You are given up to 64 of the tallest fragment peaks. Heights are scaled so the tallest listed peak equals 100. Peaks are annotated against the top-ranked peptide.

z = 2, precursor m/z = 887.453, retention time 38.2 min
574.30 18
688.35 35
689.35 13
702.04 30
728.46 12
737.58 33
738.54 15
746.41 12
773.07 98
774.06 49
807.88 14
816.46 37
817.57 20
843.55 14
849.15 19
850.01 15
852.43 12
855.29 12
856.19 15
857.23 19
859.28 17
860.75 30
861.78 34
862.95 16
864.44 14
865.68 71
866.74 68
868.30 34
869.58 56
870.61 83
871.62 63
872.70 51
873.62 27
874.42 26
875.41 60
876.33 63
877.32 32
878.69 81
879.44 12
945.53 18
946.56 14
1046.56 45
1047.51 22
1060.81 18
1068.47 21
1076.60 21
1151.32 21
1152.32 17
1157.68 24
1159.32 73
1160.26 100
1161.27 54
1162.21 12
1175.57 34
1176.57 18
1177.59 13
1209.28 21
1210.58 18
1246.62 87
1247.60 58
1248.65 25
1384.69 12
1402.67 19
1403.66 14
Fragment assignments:
  574.30 y(5)
  688.35 y(6) +N
  816.46 y(7) +K
  945.53 y(8) +E
  1046.56 y(9) +T
  1175.57 y(10) +E
  1246.62 y(11) +A
  1402.67 y(13) +GV
  702.04 y(13)(2+)
  737.58 y(14)(2+) +A
  773.07 y(15)(2+) +A
  1384.69 b(14)
  1068.47 b(11)-H2O
  728.46 b(8) or y(14)-H2O(2+)
  878.69 p-H2O(2+)
  689.35 y(6) 13C
  817.57 y(7) 13C
  946.56 y(8) 13C
  1047.51 y(9) 13C
  1176.57 y(10) 13C
  1247.60 y(11) 13C
  1403.66 y(13) 13C
Call: TQAAGVAETEKNALTNR
Probability correct: 90%
Modified residues: none
Chemical formula: C72H124N24O28
Monoisotopic mass: 1772.9017 Da
Cleavages seen: 11 of 16
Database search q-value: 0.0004
Neutral mass: 1772.891 Da
Residues the ladder does not order: T1-Q2, G5-V6, A13-L14, T15-R17

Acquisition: Species in the dataset: Streptococcus agalactiae FSL S3-026 and Streptococcus dysgalactiae subsp. equisimilis SK1249. The study examines how the multidomain architecture of the Streptococcus dysgalactiae phage endolysin PlySK1249 (amidase, LysM binding and CHAP endopeptidase domains) contributes to lysis and how host cell wall proteases cleave it. LC-MS/MS was used for three purposes: peptidoglycan digests from the full enzyme and truncated constructs, gel bands of proteolysed endolysin, and size-exclusion fractions of a cell wall protein extract, to identify the proteases. Digestion: trypsin. The fragment scans are low resolution (about ±0.5 m/z).